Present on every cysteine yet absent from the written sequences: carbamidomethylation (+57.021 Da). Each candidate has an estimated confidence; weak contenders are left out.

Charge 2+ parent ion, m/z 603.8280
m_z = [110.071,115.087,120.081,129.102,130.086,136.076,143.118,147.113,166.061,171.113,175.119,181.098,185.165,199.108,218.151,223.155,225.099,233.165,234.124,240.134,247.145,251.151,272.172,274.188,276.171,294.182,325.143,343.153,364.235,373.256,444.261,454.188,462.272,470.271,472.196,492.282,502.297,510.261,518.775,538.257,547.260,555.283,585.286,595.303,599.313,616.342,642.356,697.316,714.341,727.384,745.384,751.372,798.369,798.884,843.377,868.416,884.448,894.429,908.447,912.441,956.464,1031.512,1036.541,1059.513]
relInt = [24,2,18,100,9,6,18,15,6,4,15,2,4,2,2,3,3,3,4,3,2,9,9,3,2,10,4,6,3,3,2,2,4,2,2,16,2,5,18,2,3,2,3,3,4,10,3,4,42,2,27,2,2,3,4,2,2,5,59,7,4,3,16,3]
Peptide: GIKYENEVVR, 0.99
Elemental formula: C53H87N15O17; Precursor mass error: +0.8 ppm; Cleavages seen: 8 of 9; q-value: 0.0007
Peak assignments: y7 908.45, y6 745.38, y8(2+) 518.78, a2 143.12, y8 1036.54, y1 175.12, y5 616.34, immonium Y 136.08, y8-NH3(2+) 510.26, y5-NH3 599.31, b2 171.11, b4 462.27, y2 274.19, y3 373.26, y4 502.30, b4-H2O 444.26

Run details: Digested with trypsin. Mass spectrometer Orbitrap Exploris 480, fragmentation HCD.